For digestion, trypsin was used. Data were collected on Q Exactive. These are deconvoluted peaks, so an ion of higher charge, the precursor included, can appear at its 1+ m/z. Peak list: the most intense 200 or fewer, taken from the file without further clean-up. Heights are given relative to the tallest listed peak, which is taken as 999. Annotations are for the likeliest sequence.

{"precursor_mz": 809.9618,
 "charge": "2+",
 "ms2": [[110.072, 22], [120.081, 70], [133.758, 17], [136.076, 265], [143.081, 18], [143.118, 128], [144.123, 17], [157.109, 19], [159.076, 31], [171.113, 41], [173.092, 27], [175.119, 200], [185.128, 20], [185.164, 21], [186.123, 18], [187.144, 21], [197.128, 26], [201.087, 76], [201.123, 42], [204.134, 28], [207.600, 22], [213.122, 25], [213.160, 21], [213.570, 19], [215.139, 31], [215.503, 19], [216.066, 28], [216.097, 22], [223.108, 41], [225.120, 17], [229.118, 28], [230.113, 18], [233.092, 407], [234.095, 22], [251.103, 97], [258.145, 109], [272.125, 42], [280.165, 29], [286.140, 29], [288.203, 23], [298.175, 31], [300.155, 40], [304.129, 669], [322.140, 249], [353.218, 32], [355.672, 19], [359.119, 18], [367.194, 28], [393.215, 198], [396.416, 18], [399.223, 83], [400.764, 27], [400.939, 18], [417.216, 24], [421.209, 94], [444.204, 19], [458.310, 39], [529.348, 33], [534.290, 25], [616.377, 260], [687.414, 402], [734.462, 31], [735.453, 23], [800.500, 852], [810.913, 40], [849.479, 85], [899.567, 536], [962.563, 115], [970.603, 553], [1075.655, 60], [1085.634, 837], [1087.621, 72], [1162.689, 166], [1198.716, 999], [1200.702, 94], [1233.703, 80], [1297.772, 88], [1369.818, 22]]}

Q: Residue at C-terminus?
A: Arginine (R).

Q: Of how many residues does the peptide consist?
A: 16 residues in total.

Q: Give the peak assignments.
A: y1 +R (175.119), y2 +L (288.203), y4 +GL (458.310), y5 +A (529.348), y6 +S (616.377), y7 +A (687.414), y8 +I (800.500), y9 +V (899.567), y10 +A (970.603), y11 +D (1085.634), y12 +L (1198.716), y13 +V (1297.772), b2 +YS (251.103), b3 +A (322.140), b4 +V (421.209), b5 +L (534.290), y1-H2O (157.109), b2-H2O (233.092), b3-H2O (304.129), a2 (223.108), a4 (393.215), internal-AV-CO (143.118), internal-SA (159.076), internal-AV (171.113), internal-IA (185.128), internal-VL-CO (185.164), internal-LD-CO (201.123), internal-VL (213.160), internal-SAG (216.097), internal-LD (229.118), internal-ASA (230.113), internal-SAV (258.145), internal-DAV (286.140), internal-LDA (300.155), internal-AVLD (399.223), Imm-Y (136.076), internal-AV-CO isotope (144.123), b2-H2O isotope (234.095)

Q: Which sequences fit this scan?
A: {"YSAVLDAVIASAGLLR": 0.99}

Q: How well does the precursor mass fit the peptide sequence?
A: 0.0 ppm, based on a calculated m/z of 809.9618.

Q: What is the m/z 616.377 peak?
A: The peak at m/z 616.377 belongs to y6, i.e. the last 6 residues (SAGLLR), charge 1+.

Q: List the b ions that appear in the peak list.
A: b2, b3, b4 and b5.

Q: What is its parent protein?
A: 28S rRNA (cytosine-C(5))-methyltransferase (NSUN5, Q96P11), residues 46 to 61.